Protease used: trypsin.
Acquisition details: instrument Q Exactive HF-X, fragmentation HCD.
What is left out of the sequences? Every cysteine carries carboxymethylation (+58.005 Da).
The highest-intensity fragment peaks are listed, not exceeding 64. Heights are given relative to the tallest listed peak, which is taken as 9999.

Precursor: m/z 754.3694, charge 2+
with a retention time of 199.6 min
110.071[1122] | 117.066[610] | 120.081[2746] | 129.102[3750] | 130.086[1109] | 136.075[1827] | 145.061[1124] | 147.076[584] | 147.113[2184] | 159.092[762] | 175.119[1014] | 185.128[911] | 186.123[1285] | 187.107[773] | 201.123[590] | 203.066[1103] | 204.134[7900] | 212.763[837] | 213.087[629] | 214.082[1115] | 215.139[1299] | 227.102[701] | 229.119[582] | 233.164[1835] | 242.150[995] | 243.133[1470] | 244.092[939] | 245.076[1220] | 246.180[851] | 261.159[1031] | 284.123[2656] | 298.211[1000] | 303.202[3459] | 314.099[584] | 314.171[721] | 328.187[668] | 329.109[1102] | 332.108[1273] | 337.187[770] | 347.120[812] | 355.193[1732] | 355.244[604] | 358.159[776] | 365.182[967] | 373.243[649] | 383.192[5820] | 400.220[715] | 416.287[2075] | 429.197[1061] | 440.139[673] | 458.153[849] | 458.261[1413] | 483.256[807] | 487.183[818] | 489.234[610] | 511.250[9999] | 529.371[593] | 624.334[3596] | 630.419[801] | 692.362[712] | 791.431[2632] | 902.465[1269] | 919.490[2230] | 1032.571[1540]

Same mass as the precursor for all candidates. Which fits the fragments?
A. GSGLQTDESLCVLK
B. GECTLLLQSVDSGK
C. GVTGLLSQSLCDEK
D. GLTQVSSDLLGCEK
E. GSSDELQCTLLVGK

E, peptide GSSDELQCTLLVGK.

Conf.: 0.99
Marked peaks:
y1+ 147.11
y2+ 204.13
y3+ 303.20
y4+ 416.29
y5+ 529.37
y6+ 630.42
y7+ 791.43
y8+ 919.49
y9+ 1032.57
b2+ 145.06
b4+ 347.12
y1-H2O+ 129.10
y1-NH3+ 130.09
y2-H2O+ 186.12
y2-NH3+ 187.11
y8-NH3+ 902.47
b3-H2O+ 214.08
b4-H2O+ 329.11
b5-H2O+ 458.15
a2+ 117.07
int. SDE-H2O 314.10
int. SDE 332.11
int. DEL 358.16
int. CTLL 489.23